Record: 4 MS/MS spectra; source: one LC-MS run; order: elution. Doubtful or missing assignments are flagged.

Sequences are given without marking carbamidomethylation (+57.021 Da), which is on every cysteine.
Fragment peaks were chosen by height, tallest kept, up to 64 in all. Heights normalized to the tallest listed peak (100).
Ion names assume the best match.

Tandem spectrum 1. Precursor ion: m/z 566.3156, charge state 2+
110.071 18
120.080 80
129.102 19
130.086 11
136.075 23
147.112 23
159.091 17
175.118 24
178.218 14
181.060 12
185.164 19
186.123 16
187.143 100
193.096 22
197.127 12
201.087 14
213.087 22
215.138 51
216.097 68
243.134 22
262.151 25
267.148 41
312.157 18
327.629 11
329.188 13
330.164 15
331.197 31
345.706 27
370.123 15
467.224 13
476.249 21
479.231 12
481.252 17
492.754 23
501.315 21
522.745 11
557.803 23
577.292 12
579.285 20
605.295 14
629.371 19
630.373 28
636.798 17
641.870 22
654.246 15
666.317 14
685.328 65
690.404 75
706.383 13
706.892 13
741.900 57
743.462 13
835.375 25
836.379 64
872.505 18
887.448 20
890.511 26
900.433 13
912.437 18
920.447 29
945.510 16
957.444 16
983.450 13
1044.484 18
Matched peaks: -
Peptide call: no confident match

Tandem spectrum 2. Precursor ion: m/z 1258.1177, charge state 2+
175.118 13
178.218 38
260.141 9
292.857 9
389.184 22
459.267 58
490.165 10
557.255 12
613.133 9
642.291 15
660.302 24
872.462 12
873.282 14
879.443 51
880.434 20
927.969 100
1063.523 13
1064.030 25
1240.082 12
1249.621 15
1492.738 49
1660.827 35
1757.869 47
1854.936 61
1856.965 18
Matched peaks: -
Peptide call: unknown
Some peaks fit a peptide that may have been co-isolated: MKEPSSPPPAPTSSTFGLQDGNLR (2+), giving y1 at 175.118, b2 at 260.141, b3 at 389.184, y4 at 459.267, b6 at 660.302, y8 at 872.462, y14 at 1492.738, y16 at 1660.827, y18 at 1854.936

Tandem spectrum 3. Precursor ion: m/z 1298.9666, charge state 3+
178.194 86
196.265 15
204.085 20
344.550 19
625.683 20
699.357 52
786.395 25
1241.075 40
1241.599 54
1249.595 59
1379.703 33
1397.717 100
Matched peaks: y12²⁺ at 699.357, b23-NH3²⁺ at 1241.075, y11 at 1241.599, b23²⁺ at 1249.595, y12-H2O at 1379.703, y12 at 1397.717
Peptide call: ACNKAVAGEFSEPVTLETPAFMFRLDASTSHQNLR
Certainty: possible
Alternatives: none found

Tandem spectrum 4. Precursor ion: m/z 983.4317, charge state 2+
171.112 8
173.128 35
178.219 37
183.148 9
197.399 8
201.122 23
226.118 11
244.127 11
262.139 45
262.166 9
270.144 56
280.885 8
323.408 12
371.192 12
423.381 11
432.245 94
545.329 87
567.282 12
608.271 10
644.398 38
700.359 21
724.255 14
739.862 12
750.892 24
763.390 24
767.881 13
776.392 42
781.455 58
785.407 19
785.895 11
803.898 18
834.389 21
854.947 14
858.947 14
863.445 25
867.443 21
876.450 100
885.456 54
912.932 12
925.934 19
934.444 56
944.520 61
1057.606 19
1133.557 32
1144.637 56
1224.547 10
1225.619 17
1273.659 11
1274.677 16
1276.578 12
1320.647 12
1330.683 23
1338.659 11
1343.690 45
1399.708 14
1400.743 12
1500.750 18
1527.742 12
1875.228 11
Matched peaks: -
Peptide call: not identified

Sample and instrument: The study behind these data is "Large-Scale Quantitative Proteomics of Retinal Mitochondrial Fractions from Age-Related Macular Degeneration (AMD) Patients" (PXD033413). Taxonomy: Homo sapiens. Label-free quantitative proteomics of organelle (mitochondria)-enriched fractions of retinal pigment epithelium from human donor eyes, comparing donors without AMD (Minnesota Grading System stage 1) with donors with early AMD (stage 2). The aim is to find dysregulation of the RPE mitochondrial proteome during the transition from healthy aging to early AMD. Sample conditions: material: retinal pigment epithelium, organelle-enriched fraction; clinical group: no AMD (Minnesota Grading System stage 1). Proteins were subjected to digestion with trypsin. Note that the instrument was Orbitrap Fusion Lumos.